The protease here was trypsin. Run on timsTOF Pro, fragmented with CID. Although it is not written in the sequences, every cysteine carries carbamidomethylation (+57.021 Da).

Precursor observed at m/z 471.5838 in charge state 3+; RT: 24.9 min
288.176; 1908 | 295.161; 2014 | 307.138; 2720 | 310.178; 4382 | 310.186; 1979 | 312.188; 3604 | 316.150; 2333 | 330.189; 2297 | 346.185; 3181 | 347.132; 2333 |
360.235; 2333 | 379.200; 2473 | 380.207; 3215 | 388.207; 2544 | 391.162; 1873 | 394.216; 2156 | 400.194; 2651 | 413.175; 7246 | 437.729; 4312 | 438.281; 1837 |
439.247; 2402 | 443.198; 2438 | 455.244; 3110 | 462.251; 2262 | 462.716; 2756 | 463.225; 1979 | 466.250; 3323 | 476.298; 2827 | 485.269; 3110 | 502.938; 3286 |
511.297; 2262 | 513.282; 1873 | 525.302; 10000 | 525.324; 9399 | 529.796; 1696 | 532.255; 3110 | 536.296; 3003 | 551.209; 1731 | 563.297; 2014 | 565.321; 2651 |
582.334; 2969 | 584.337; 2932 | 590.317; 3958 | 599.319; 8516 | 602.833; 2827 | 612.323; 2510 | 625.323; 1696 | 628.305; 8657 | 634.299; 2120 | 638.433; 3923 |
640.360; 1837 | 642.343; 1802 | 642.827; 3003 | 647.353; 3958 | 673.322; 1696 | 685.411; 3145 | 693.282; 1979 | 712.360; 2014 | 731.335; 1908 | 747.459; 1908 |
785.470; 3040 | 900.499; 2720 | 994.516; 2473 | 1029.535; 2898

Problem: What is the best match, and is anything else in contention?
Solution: SKPAEDFISKYK
Certainty: secure, 99%
Other possibilities: -

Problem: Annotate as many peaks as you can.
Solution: y2 at 310.178 | int. SKY at 379.200 | int. PAED at 413.175 | y3 at 438.281 | int. DFIS at 463.225 | b5 at 513.282 | y4 at 525.302 | y10-H2O++ at 590.317 | y10++ at 599.319 | b11-NH3++ at 625.323 | b6 at 628.305 | y6 at 785.470 | y7 at 900.499 | y8 at 1029.535